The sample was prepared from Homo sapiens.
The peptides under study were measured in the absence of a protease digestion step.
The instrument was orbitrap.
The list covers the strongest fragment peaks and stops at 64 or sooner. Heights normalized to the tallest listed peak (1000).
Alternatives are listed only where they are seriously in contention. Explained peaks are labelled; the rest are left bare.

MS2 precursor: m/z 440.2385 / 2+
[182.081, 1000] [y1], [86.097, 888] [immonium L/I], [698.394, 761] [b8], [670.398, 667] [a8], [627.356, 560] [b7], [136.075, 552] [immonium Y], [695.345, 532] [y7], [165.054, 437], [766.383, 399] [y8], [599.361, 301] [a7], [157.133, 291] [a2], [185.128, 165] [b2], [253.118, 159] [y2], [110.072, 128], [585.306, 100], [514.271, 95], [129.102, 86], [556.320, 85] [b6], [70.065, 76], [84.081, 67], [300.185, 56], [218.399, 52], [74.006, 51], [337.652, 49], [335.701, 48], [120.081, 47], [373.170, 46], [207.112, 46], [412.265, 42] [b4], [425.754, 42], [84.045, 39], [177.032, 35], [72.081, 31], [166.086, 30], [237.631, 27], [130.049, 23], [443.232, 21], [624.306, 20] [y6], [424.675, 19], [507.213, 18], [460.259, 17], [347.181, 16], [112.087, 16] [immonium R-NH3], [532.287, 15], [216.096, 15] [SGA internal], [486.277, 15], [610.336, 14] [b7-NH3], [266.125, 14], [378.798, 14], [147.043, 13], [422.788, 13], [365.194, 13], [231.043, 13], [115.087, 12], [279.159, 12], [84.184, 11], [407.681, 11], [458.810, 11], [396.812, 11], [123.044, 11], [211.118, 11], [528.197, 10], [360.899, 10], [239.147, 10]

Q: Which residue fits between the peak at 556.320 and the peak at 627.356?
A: The distance between the peaks is 71.036, which fits the residue mass of alanine (A), 71.037.

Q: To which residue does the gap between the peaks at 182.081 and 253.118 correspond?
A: A difference of 71.037 is observed; it matches alanine (A), residue mass 71.037.

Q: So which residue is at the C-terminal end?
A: Y, that is, tyrosine.

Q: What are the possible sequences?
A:
#1 LAARSGAAY - 99%

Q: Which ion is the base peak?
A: m/z 182.081 represents y1, namely the last residue (Y), charge 1+.